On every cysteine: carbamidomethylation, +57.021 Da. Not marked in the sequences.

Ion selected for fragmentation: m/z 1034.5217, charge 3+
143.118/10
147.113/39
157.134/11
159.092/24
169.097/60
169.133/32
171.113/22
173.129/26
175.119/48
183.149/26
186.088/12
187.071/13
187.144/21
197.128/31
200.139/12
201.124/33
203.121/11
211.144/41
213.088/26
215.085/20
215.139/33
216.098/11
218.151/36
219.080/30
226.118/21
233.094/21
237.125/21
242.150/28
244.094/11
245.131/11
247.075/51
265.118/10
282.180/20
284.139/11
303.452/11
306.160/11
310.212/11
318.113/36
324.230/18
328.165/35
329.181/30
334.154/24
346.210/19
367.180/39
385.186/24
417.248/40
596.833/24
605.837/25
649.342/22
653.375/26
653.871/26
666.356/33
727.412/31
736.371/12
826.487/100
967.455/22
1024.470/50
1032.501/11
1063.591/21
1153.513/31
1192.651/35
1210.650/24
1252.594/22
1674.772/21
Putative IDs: {"VPLIGFAGAPWTLMTYMVEGGSSSTMAQAK": 0.90}
Mods: none; Molecular formula: C139H217N33O41S3; Calculated monoisotopic mass: 3100.5072 Da; Precursor error: +11.6 ppm; Protein's organism: Felis catus
Annotated peaks:
147.113  y1
159.092  immonium W
169.133  a2
197.128  b2
200.139  y2-H2O
201.124  y2-NH3
218.151  y2
226.118  int(GAP)
244.094  int(EGG)
310.212  b3
324.230  int(PLI)
329.181  y3-NH3
346.210  y3
367.180  int(PWT-H2O)
385.186  int(PWT)
417.248  y4
649.342  y6
736.371  y7
826.487  b9
967.455  y10
1024.470  y11
1153.513  y12
1192.651  b12-H2O
1210.650  b12
1252.594  y13

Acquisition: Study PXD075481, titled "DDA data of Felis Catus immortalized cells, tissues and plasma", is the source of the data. Sample origin: Felis catus. Tissue homogenized in 8 M urea, reduced (TCEP), alkylated (iodoacetamide), trypsin digested, C18 cleaned; nanoLC DDA on Q Exactive HF, mostly 4 h gradients, three replicate runs per tissue. Proteins were proteolysed with trypsin. Spectra were acquired by HCD fragmentation; the instrument was Q Exactive HF.